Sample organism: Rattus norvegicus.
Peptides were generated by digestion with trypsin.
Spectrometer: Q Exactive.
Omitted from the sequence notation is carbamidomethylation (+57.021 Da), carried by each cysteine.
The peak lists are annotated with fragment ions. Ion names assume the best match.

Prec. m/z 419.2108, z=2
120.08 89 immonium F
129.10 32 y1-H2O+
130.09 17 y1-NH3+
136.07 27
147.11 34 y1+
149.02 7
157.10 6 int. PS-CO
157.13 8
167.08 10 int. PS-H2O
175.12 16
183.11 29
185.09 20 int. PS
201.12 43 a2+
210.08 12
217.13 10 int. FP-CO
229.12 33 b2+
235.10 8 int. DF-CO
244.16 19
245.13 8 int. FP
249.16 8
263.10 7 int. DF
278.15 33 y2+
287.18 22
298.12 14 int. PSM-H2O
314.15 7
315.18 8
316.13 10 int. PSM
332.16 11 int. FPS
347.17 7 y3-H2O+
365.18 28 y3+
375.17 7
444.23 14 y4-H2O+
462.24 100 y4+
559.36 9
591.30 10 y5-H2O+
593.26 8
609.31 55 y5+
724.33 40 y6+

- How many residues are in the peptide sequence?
  Residues: 7.

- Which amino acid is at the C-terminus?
  That is lysine (K).

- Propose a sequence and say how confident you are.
  1. LDFPSMK (prob. 99%)

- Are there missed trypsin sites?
  The peptide contains none.

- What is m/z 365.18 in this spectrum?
  The peak at m/z 365.18 comes from y3+, that is, the last 3 residues (SMK), charge 1+.